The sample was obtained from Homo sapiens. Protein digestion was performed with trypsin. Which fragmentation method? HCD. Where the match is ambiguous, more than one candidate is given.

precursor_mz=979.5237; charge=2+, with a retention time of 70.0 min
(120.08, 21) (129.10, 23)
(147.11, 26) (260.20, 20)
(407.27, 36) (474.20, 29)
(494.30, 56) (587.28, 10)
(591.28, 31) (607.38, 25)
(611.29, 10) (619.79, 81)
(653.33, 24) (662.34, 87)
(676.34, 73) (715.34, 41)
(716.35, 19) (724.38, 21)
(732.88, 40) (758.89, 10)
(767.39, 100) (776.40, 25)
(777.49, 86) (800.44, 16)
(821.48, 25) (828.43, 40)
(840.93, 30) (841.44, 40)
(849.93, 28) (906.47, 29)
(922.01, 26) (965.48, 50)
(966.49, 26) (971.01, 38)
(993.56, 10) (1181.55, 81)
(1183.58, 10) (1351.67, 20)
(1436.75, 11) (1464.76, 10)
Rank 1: DSDRLQLHTDGILSFLK
Match confidence: almost certain, 99%
Elemental formula: C86H140N24O28
Calculated mass: 1957.0269 Da
Error: +3.0 ppm
Matched intensity: 80%
Bonds covered: 13 of 16
Protein: Archaemetzincin-1 (AMZ1, Q400G9)
Protein positions: 149-165
Species: Homo sapiens
Measured neutral mass: 1957.033 Da
Stretches of unproven order: S2-R4, T9-D10
Fragment ions:
767.39  b14-H2O++
777.49  y7
619.79  b11++
1181.55  b10
676.34  b12++
494.30  y4
965.48  b8
715.34  b6
732.88  b13++
828.43  b7
971.01  precursor-NH3++
407.27  y3
591.28  b10++
840.93  b15-H2O++
474.20  b4
906.47  b16++
849.93  b15++
147.11  y1
922.01  y16++
607.38  y5
776.40  b14++
129.10  y1-H2O
120.08  immonium F
260.20  y2
1351.67  b12
1436.75  a13
1464.76  b13
611.29  b11-NH3++
993.56  y9
587.28  b5